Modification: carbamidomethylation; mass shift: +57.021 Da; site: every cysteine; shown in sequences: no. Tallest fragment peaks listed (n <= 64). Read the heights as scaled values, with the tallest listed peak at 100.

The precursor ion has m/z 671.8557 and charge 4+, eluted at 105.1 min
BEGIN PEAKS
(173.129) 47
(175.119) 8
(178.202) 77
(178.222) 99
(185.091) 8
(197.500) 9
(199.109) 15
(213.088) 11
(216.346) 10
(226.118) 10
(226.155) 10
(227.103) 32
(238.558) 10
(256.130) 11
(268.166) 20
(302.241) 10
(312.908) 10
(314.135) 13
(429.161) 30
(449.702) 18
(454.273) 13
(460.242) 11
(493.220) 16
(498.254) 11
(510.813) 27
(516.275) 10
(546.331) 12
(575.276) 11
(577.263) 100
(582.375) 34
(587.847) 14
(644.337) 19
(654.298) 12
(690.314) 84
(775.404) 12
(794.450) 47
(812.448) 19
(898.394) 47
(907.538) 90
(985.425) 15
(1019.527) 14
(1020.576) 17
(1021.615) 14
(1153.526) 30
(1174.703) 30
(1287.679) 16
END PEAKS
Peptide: RIQLAPDILATLPEPASPGHQSCGR
Assignment confidence: 90%
Molecular formula: C115H190N36O36S | Error: +2.7 ppm | Share of listed intensity explained: 56% | Backbone bonds with an ion: 10 of 24 | Order taken from the database: R1-A5, P6-D7, T11-L12, P13-E14, P15-A16, P18-G24
Explained peaks:
- 175.119: y1 +R
- 898.394: y8
- 449.702: y8++
- 985.425: y9 +S
- 493.220: y9++
- 1153.526: y11 +PA
- 577.263: y11++
- 690.314: y13++ +PE
- 582.375: b5
- 794.450: b7 +PD
- 907.538: b8 +I
- 454.273: b8++
- 510.813: b9++ +L
- 546.331: b10++ +A
- 1174.703: b11-H2O
- 587.847: b11-H2O++
- 185.091: int. SP
- 199.109: int. PE-CO
- 213.088: int. PD
- 227.103: int. PE
- 256.130: int. PAS

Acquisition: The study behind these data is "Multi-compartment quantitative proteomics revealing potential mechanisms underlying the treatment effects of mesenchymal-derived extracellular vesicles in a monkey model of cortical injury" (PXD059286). The sample analysed here came from Macaca mulatta. Enzyme: trypsin. Acquisition: HCD on Orbitrap Fusion Lumos.